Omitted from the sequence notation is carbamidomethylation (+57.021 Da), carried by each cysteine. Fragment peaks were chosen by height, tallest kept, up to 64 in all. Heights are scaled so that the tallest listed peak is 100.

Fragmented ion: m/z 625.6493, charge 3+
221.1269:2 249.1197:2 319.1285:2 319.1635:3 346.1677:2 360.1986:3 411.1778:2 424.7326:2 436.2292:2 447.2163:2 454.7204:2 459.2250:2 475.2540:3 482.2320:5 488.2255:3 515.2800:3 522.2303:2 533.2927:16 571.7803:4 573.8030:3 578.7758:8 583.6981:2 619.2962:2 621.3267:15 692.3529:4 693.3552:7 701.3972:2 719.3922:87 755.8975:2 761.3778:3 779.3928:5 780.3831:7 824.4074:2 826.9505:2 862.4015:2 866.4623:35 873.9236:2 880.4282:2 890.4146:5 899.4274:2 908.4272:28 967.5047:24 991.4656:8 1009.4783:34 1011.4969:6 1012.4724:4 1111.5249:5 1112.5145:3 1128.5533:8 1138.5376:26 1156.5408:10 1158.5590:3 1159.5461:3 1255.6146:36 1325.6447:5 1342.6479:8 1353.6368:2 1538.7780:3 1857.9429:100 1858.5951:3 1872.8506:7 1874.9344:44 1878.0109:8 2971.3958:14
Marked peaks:
319.1635 y3
533.2927 y4
719.3922 y6
360.1986 y6^2
866.4623 y7
967.5047 y8
411.1778 b3
621.3267 b5
692.3529 b6
779.3928 b7
908.4272 b8
454.7204 b8^2
1009.4783 b9
1156.5408 b10
578.7758 b10^2
1255.6146 b11
1342.6479 b12
515.2800 y4-H2O
424.7326 y7-H2O^2
475.2540 y8-H2O^2
761.3778 b7-H2O
890.4146 b8-H2O
991.4656 b9-H2O
1138.5376 b10-H2O
619.2962 b11-H2O^2
1538.7780 b13-H2O
880.4282 a8
1128.5533 a10
1874.9344 p
Rank 1: CLHPLASETFVSK(hib)DGK, probability 90%
Modifications: hydroxyisobutyrylation on K13; Molecular formula: C82H131N21O27S; Intensity explained: 66%; Protein match: Four and a half LIM domains protein 1 (Fhl1, P97447); Observed mass: 1873.926 Da

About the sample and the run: Organism(s): Mus musculus. The protease here was trypsin. The instrument in this experiment was timsTOF Pro. Where isotope peaks gave a fragment's charge, it was converted to its singly charged m/z.